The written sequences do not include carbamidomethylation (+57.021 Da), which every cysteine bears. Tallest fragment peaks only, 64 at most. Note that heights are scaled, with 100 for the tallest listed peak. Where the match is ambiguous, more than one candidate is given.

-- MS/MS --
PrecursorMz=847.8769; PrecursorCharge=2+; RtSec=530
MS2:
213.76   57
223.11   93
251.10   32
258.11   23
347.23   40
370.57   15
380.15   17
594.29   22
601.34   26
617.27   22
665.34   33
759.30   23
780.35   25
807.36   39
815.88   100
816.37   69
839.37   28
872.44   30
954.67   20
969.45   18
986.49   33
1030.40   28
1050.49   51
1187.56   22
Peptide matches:
  SYEQHNGVDGNM[Oxidation]K[Lactyl]K 0.70
Fragment annotation: a2 (223.11), b2 (251.10), internal-EQ (258.11), y2 (347.23), b3 (380.15), y10²⁺ (594.29), y5-CH4SO (601.34), y5 (665.34), b6 (759.30), y6 (780.35), p-CH4SO²⁺ (815.88), p-NH3²⁺ (839.37), y8-CH4SO (872.44), y9-CH4SO (986.49), b9 (1030.40), y9 (1050.49), y10 (1187.56)

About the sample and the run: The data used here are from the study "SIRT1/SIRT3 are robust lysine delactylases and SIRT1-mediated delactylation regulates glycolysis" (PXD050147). The sample analysed here came from Homo sapiens. HepG2 cell lysates were digested in solution with trypsin. Peptides were enriched with pan anti-Kla or pan anti-Kac antibody beads in NETN buffer, eluted with 0.1% TFA, and analysed label-free on a Q Exactive HF. Sample conditions: strain: HepG2; material: cells; health: hepatoblastoma; genotype: SIRT1 knockout; extract: lysine lactylation peptide enrichment (pan anti-Kla). The protein sample was treated with trypsin for digestion. Note that the data were acquired on Q Exactive HF with HCD fragmentation.